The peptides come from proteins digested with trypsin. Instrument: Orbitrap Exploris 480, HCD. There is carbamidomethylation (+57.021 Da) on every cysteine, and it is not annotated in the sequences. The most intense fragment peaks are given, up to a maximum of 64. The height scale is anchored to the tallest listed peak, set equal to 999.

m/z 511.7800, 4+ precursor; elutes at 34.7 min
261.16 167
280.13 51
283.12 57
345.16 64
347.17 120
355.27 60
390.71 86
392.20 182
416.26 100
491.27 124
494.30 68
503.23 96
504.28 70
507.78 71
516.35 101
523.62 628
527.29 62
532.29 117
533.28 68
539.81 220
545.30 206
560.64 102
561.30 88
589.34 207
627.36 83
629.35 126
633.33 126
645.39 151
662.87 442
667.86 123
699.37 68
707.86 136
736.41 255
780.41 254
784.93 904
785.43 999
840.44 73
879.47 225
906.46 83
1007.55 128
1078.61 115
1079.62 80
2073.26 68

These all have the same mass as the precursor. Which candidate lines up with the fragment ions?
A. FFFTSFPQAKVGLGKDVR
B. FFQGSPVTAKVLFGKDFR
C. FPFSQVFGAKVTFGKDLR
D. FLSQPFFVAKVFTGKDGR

The answer is D. b and y ions matched to peaks: 0 for A, 2 for B, 1 for C and 18 for D.

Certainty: 99%
Peak assignments:
347.17  y3
532.29  y5
633.33  y6
780.41  y7
390.71  y7^2
879.47  y8
1007.55  y9
504.28  y9^2
1078.61  y10
539.81  y10^2
589.34  y11^2
662.87  y12^2
736.41  y13^2
491.27  y13^3
784.93  y14^2
523.62  y14^3
261.16  b2
785.43  b14^2
840.44  y15-NH3^2
392.20  int. PFF